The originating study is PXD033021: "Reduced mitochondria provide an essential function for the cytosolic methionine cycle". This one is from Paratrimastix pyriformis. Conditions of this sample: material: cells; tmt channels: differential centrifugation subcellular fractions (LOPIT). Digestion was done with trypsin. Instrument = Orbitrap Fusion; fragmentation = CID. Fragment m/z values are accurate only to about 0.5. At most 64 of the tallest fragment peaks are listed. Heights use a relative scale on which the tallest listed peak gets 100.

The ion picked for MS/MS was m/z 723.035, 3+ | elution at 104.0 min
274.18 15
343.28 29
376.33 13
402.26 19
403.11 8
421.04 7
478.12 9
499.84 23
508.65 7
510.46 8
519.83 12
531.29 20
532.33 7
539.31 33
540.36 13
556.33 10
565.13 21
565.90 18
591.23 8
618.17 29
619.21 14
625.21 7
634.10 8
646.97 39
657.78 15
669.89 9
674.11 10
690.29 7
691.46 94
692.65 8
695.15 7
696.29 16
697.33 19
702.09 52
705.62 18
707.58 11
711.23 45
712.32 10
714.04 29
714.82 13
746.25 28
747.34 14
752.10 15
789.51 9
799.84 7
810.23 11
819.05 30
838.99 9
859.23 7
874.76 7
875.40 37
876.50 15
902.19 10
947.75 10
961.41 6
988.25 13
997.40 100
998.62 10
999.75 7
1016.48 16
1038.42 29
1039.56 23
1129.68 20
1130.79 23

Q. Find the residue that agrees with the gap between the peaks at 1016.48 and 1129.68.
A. The peaks are 113.20 apart, matching leucine or isoleucine (L/I) with residue mass 113.08.

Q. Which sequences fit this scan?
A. [TMT6plex]-LPVGTGM[Oxidation]DLYEQSEQVR (0.99)

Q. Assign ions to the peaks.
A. {"y2": 274.18, "y3": 402.26, "y4": 531.29, "y5": 618.17, "y6": 746.25, "y7": 875.40, "y8": 1038.42, "y8++": 519.83, "y10++": 634.10, "y11++": 707.58, "b1": 343.28, "b3": 539.31, "b5": 697.33, "b8": 1016.48, "b8++": 508.65, "b9": 1129.68, "b9++": 565.13, "b10++": 646.97, "b11++": 711.23, "b13++": 819.05, "b15++": 947.75, "b16++": 997.40, "b8-H2O++": 499.84, "b9-H2O++": 556.33, "y4 iso1": 532.33, "b3 iso1": 540.36, "y5 iso1": 619.21, "y6 iso1": 747.34, "y7 iso1": 876.50, "y8 iso1": 1039.56}

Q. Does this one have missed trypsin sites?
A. None were missed.